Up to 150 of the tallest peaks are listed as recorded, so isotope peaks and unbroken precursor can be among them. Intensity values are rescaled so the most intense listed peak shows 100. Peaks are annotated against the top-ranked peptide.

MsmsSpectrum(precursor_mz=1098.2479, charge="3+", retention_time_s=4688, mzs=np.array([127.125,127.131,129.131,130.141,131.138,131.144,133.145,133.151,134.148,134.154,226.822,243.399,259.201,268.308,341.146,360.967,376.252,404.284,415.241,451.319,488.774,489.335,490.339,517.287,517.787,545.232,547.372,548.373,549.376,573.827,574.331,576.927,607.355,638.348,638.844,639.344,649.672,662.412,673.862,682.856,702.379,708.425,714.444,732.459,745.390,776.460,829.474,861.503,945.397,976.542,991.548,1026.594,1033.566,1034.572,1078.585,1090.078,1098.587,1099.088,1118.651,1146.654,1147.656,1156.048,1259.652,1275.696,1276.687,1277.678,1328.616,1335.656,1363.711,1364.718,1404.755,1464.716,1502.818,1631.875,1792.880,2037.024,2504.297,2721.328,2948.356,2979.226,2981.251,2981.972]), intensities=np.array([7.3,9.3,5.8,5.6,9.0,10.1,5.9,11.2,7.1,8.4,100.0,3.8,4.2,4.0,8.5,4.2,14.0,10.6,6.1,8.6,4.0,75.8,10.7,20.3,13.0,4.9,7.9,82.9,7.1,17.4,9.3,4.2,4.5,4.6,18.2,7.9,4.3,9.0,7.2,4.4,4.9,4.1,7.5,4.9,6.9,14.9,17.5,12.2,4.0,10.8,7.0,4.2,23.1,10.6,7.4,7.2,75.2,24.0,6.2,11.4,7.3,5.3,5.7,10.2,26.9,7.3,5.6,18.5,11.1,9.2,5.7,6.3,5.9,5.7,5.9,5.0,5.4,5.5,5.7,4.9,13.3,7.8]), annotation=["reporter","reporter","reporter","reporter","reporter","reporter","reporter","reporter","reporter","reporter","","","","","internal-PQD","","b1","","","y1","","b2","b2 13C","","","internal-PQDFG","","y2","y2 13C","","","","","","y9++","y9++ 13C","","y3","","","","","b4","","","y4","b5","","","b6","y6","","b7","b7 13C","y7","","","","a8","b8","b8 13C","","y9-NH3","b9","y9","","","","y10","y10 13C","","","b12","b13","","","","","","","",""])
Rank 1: [+304.2071]-AIPQDFGIEAGVEGQLSPTSSQNNPK[+304.2071] [99%]
Mods: a TMTpro tag on the N-terminus and a TMTpro tag on K26
Chemical formula: C131[13C]14H232N34[15N]4O48
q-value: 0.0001
Measured neutral mass: 3291.722 Da

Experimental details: Protein digestion was performed with trypsin. The instrument was Orbitrap Fusion Lumos.